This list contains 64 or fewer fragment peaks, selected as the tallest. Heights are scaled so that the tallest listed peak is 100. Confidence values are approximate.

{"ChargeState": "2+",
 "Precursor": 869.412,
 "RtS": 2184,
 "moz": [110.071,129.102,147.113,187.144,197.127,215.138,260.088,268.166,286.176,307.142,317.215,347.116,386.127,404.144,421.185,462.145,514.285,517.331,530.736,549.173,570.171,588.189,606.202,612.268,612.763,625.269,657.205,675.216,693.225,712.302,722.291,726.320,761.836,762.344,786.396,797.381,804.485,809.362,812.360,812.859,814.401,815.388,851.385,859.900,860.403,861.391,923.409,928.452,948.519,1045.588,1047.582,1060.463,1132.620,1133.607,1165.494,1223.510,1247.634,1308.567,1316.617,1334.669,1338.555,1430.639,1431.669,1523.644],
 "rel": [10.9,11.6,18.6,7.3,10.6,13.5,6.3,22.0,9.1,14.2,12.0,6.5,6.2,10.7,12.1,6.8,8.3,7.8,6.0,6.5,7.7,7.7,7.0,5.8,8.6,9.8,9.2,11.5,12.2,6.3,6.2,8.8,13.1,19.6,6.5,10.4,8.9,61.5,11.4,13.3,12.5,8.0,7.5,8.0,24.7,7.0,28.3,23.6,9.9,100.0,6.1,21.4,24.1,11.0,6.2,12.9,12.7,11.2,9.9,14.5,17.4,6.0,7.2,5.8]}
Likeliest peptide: GSSGDSDSPGSSSLSLAVK
Reliability: 0.99
Monoisotopic mass: 1736.8065 Da
Explained intensity: 40%
Bonds covered: 10 of 18
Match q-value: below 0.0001
Source protein: SH3 and PX domain-containing protein 2A (Sh3pxd2a, O89032)
Protein positions: 636-654
Taxon: Mus musculus
Order taken from the database: G1-S2, S3-D5, G10-S11, S12-L14, S15-L16, A17-V18
Labelled peaks:
  1045.588 y(11)
  860.403 precursor-H2O^2
  1132.620 y(12)
  147.113 y(1)
  1334.669 y(14)
  1247.634 y(13)
  693.225 b(8)
  317.215 y(3)
  129.102 y(1)-H2O
  675.216 b(8)-H2O
  404.144 b(5)
  797.381 y(17)^2
  948.519 y(10)
  804.485 y(8)
  514.285 y(11)-H2O^2
  517.331 y(5)
  588.189 b(7)-H2O
  1431.669 y(15)-H2O
  606.202 b(7)
  347.116 SSGD internal
  260.088 SGD internal
  386.127 b(5)-H2O
Apparently also in the isolation window: LTALDYHNPSGFNC[+57.0215]K, 2+, precursor 868.91. Ions: b(2) 215.138, b(3) 286.176, y(2) 307.142, y(3) 421.185, y(6) 712.302, y(7) 809.362, b(7) 814.401, b(8) 928.452, y(9) 1060.463, b(12) 1316.617, y(11) 1338.555

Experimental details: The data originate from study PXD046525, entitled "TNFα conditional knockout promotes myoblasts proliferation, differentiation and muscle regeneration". Sample origin: Mus musculus. The peptides result from digestion with trypsin. Tandem mass spectra were obtained on Orbitrap Exploris 480 by means of HCD fragmentation.